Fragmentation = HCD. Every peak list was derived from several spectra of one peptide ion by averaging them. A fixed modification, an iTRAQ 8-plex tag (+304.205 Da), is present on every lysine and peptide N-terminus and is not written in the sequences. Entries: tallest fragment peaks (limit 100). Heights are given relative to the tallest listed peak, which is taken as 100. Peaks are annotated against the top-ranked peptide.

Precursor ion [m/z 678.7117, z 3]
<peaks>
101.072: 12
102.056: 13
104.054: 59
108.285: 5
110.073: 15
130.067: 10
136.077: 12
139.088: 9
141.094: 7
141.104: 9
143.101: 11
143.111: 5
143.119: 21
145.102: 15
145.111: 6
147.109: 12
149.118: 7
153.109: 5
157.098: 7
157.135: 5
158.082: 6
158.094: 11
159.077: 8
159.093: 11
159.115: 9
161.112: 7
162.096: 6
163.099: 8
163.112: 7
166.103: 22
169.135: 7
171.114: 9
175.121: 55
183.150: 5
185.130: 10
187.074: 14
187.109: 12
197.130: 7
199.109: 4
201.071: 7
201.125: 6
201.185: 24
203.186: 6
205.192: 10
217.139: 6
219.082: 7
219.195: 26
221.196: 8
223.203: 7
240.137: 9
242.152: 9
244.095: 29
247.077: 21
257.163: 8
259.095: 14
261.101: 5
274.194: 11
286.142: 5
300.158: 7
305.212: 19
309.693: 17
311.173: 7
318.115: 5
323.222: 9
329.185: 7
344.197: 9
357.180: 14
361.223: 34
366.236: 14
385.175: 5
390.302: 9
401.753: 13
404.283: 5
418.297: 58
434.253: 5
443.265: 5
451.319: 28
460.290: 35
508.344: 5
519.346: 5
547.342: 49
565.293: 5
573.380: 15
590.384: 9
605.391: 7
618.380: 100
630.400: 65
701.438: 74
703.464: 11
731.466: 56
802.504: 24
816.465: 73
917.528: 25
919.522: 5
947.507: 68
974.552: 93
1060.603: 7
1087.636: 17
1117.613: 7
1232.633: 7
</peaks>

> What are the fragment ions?
m/z 175.121: y1 +R
m/z 274.194: y2 +V
m/z 361.223: y3 +S
m/z 460.290: y4 +V
m/z 573.380: y5 +L
m/z 630.400: y6 +G
m/z 701.438: y7 +A
m/z 816.465: y8 +D
m/z 947.507: y9 +M
m/z 1060.603: y10 +I
m/z 1117.613: y11 +G
m/z 1232.633: y12 +D
m/z 418.297: b1 +I
m/z 547.342: b2 +E
m/z 618.380: b3 +A
m/z 731.466: b4 +L
m/z 802.504: b5 +A
m/z 917.528: b6 +D
m/z 974.552: b7 +G
m/z 1087.636: b8 +I
m/z 158.094: y1-NH3
m/z 257.163: y2-NH3
m/z 344.197: y3-NH3
m/z 443.265: y4-NH3
m/z 390.302: a1
m/z 519.346: a2
m/z 590.384: a3
m/z 703.464: a4
m/z 143.119: internal-GI-CO
m/z 157.135: internal-AL-CO
m/z 159.077: internal-AD-CO
m/z 159.115: internal-VS-CO
m/z 171.114: internal-GI
m/z 185.130: internal-AL
m/z 187.074: internal-AD
m/z 187.109: internal-VS
m/z 219.082: internal-MD-CO
m/z 242.152: internal-AGL
m/z 244.095: internal-ADG
m/z 247.077: internal-MD
m/z 286.142: internal-DGI
m/z 300.158: internal-LAD
m/z 318.115: internal-MDA
m/z 357.180: internal-LADG
m/z 102.056: E immonium
m/z 104.054: M immonium
m/z 305.212: whole tag

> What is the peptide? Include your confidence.
1) IEALADGIMDAGLVSVR (99%)